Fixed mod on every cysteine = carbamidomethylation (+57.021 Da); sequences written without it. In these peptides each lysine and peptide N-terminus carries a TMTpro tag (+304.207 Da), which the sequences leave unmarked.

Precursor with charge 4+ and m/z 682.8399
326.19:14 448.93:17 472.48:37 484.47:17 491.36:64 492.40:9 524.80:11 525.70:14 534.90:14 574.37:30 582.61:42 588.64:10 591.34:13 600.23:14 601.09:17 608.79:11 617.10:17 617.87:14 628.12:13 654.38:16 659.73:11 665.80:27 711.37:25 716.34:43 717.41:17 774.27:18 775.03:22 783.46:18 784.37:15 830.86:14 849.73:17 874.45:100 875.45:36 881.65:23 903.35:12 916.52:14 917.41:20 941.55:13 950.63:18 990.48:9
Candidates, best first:
#1 YESVIATLCENLDSLDEPEAR	90%
Calculated mass: 2727.3234 Da | Matched intensity: 29% | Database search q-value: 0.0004 | Taxon: Mus musculus | Precursor neutral mass: 2727.330 Da | Order taken from the database: Y1-V4, C9-L12, D16-E17, P18-R21
Interpreted peaks:
* 472.48 = y4
* 716.34 = y6
* 717.41 = y6 M+1
* 774.27 = y13++
* 783.46 = b4
* 830.86 = y14++
* 849.73 = b12++
* 881.65 = y15++
* 916.52 = y8
* 917.41 = y16++
* 941.55 = b14-H2O++
* 950.63 = b14++

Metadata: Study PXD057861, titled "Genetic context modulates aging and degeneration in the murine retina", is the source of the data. The sample comes from Mus musculus. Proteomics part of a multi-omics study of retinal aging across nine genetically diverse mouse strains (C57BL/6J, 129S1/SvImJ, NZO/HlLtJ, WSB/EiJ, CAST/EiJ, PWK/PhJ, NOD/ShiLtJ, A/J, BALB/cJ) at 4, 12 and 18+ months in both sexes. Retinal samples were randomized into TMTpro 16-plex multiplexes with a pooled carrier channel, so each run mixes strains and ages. The protease used was trypsin. Spectra were recorded on Orbitrap Eclipse using CID fragmentation. Fragment m/z values are accurate only to about 0.5.